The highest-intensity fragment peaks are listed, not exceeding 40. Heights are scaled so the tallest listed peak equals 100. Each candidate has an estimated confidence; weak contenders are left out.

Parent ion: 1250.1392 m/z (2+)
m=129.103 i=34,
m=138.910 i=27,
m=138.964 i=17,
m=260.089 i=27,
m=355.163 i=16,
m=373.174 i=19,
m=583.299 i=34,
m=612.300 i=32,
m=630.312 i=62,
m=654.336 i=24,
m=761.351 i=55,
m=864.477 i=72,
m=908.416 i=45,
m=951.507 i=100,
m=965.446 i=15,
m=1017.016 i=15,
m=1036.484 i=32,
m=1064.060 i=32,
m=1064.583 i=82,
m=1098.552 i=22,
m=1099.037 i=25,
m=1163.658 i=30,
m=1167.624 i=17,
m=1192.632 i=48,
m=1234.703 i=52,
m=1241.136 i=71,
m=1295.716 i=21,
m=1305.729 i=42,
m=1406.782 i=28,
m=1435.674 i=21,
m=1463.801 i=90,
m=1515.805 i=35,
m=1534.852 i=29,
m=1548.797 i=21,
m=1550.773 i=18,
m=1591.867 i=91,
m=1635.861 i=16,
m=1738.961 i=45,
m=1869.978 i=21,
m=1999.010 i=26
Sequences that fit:
- DGSLKEMFGAGTAAVISPIAGFGFR, 0.99
PTMs: none
Molecular formula: C113H175N29O33S
Share of listed intensity explained: 84%
Cleavages seen: 18 of 24
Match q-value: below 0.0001
Protein: Branched-chain-amino-acid aminotransferase (Celly_0337, F0RHR3)
Residues: 291-315
Organism: Cellulophaga lytica
Measured neutral mass: 2498.264 Da
Order not shown by the fragments: G2-S3, P18-I19, G21-R25
Ions assigned: {"583.299": "y5", "654.336": "y6", "864.477": "y8", "951.507": "y9", "1064.583": "y10", "1163.658": "y11", "1234.703": "y12", "1305.729": "y13", "1406.782": "y14", "1463.801": "y15", "1534.852": "y16", "1591.867": "y17", "1738.961": "y18", "1869.978": "y19", "1999.010": "y20", "1064.060": "y21++", "1192.632": "y24++", "260.089": "b3", "373.174": "b4", "630.312": "b6", "761.351": "b7", "908.416": "b8", "965.446": "b9", "1036.484": "b10", "1435.674": "b15", "1548.797": "b16", "355.163": "b4-H2O", "612.300": "b6-H2O", "1241.136": "precursor-H2O++"}

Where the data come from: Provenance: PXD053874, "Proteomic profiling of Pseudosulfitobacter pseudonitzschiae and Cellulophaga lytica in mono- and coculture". Species listed for the study: Cellulophaga lytica and Pseudosulfitobacter pseudonitzschiae. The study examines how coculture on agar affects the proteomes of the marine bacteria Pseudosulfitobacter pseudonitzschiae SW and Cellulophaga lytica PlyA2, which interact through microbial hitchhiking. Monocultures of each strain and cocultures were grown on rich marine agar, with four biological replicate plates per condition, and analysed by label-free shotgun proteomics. The digestion used trypsin. Instrument and fragmentation method: Orbitrap Exploris 480, HCD.